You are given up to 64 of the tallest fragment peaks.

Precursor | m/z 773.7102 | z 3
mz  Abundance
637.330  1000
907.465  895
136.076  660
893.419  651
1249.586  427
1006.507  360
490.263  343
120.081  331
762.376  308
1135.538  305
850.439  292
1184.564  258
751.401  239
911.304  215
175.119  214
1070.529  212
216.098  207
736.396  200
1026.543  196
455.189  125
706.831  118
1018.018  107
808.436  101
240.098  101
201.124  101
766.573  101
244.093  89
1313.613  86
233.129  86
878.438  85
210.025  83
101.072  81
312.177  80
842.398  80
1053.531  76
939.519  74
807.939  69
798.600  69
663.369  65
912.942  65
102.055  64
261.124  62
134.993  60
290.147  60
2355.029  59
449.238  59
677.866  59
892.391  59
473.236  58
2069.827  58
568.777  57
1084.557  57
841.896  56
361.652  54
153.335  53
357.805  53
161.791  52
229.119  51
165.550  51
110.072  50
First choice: DLYRDVMLENYGNVFSLDR
Conf.: firm
Could also be: none
Modified residues: none
Share of listed intensity explained: 72%
Cleavages seen: 13 of 18
From protein: Zinc finger protein 3 (ZNF3, P17036)
Position in protein: 74-92
Annotated peaks:
175.119,y1
290.147,y2
490.263,y4
637.330,y5
736.396,y6
850.439,y7
907.465,y8
1070.529,y9
1184.564,y10
1313.613,y11
229.119,b2
762.376,b6
893.419,b7
1006.507,b8
1135.538,b9
1249.586,b10
706.831,b11^2
841.896,b14^2
473.236,y4-NH3
201.124,a2
216.098,int EN-CO
244.093,int EN
102.055,imm E
120.081,imm F
136.076,imm Y
842.398,b14^2 13C

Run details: Organism: Homo sapiens. Recorded for this sample: strain: U2OS; material: cells; method: Q Exactive HF; fraction: F5. Peptides were produced with trypsin as the protease. Fragmentation: HCD.